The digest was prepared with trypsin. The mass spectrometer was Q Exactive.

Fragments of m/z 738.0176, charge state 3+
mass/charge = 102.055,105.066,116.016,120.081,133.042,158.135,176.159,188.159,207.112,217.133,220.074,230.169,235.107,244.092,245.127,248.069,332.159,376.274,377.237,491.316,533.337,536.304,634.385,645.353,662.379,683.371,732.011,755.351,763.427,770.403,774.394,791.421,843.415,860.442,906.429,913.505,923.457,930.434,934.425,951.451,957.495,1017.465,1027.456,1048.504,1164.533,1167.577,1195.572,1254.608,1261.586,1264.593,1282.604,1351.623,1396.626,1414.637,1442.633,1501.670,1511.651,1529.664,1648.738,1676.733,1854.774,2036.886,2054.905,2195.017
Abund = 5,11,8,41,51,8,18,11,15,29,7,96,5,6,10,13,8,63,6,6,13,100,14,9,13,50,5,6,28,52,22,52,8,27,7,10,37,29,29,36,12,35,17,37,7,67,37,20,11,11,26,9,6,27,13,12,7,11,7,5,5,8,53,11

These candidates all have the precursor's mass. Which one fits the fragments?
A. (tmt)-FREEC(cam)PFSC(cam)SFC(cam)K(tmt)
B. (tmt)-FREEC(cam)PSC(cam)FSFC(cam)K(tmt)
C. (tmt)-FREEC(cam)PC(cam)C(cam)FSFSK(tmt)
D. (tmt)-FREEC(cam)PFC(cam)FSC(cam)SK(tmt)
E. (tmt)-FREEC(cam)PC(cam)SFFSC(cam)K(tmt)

Selected: A, (tmt)-FREEC(cam)PFSC(cam)SFC(cam)K(tmt).

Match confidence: firm
Fragment ions: 102.055 = imm. E; 120.081 = imm. F; 133.042 = imm. C(cam); 207.112 = internal-FS-28; 217.133 = internal-PF-28; 220.074 = internal-SC(cam)-28; 230.169 = cleaved tag; 235.107 = internal-FS; 245.127 = internal-PF; 248.069 = internal-SC(cam); 332.159 = internal-PFS; 376.274 = y1; 377.237 = b1; 533.337 = b2; 536.304 = y2; 634.385 = a3; 645.353 = b3-17; 662.379 = b3; 683.371 = y3; 732.011 = prec-18^3+; 763.427 = a4; 770.403 = y4; 774.394 = b4-17; 791.421 = b4; 923.457 = a5; 930.434 = y5; 934.425 = b5-17; 951.451 = b5; 1017.465 = y6; 1048.504 = b6; 1164.533 = y7; 1167.577 = a7; 1195.572 = b7; 1254.608 = a8; 1261.586 = y8; 1264.593 = b8-18; 1282.604 = b8; 1414.637 = a9; 1442.633 = b9; 1501.670 = a10; 1511.651 = b10-18; 1529.664 = b10; 1648.738 = a11; 1676.733 = b11